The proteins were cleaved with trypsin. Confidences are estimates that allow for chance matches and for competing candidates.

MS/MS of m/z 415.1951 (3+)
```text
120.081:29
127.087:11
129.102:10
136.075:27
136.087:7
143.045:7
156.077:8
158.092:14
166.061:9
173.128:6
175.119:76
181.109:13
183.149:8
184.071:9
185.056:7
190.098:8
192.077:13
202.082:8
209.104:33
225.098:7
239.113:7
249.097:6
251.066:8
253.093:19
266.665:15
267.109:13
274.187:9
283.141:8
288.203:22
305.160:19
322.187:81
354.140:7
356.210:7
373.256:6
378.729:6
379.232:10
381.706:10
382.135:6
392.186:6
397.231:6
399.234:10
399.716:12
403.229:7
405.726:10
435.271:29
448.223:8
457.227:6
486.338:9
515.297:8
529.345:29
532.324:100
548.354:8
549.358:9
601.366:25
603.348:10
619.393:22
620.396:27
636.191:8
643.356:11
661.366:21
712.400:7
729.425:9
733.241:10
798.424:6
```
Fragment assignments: 120.081 Imm-F; 158.092 y1-NH3; 175.119 y1; 202.082 a2; 225.098 internal DH-CO; 239.113 internal HE-CO; 249.097 internal HE-H2O; 253.093 internal DH; 266.665 y4 2+; 267.109 internal HE; 305.160 y2-NH3; 322.187 y2; 354.140 internal TDH; 382.135 internal DHE; 399.716 y6 2+; 435.271 y3; 448.223 y7-H2O 2+; 457.227 y7 2+; 515.297 y4-NH3; 532.324 y4; 643.356 y5-H2O; 661.366 y5; 798.424 y6
Peptide call: NDTDHEPLFR
Estimated probability: 0.99
Formula: C53H78N16O19; Calculated monoisotopic mass: 1242.5629 Da; Precursor error: +0.4 ppm; Bond coverage: 7 of 9; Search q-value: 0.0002; From protein: Xaa-Pro dipeptidase (PTSG_03173, F2U4F7); Position in protein: 13-22; Species: Salpingoeca rosetta; Order not fixed by the main ion series: N1-T3